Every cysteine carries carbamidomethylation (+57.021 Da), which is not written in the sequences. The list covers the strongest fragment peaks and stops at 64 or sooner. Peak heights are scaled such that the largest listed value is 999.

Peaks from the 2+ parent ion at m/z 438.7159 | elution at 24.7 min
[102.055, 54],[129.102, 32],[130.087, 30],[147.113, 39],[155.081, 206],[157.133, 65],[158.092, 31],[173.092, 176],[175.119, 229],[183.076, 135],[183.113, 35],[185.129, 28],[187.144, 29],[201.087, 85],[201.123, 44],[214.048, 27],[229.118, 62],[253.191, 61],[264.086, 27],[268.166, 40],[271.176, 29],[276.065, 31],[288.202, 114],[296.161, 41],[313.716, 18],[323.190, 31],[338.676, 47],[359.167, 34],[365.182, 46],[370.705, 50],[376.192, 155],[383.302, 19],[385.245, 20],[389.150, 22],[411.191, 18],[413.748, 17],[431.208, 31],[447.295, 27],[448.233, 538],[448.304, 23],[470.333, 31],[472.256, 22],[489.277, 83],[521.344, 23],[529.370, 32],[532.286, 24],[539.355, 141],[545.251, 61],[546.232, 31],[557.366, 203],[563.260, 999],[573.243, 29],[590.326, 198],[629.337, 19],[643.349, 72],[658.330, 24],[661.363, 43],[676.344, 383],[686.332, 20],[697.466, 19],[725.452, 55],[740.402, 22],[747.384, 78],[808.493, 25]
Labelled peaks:
y1+ +R	175.119
y2+ +L	288.202
y3+ +C	448.233
y4+ +D	563.260
y5+ +L	676.344
y5++	338.676
y6+ +A	747.384
b2+ +EA	201.087
y1-NH3+	158.092
y2-NH3+	271.176
y3-NH3+	431.208
y4-H2O+	545.251
y4-NH3+	546.232
y5-H2O+	658.330
b2-H2O+	183.076
b3-H2O+	296.161
b4-H2O+	411.191
a1+	102.055
a2+	173.092
int AL-CO	157.133
int AL	185.129
int LD-CO	201.123
int LD	229.118
int DC	276.065
int LDC	389.150
ID: EALDCLR
Match confidence: confident, 99%
Lower-ranked matches: none
Explained intensity: 62% | Bonds covered: 6 of 6 | Protein match: Alpha-1-acid glycoprotein 1 (ORM1, P02763) | Residues: 161-167 | Organism: Homo sapiens | Neutral mass: 875.417 Da | Order taken from the database: none

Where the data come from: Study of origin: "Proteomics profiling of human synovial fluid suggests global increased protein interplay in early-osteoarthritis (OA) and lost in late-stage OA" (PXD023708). Sample source (organism): Homo sapiens. Sample conditions: material: synovial fluid; clinical group: knee osteoarthritis. Protease used: trypsin. MS/MS on Q Exactive HF-X, fragmentation by HCD.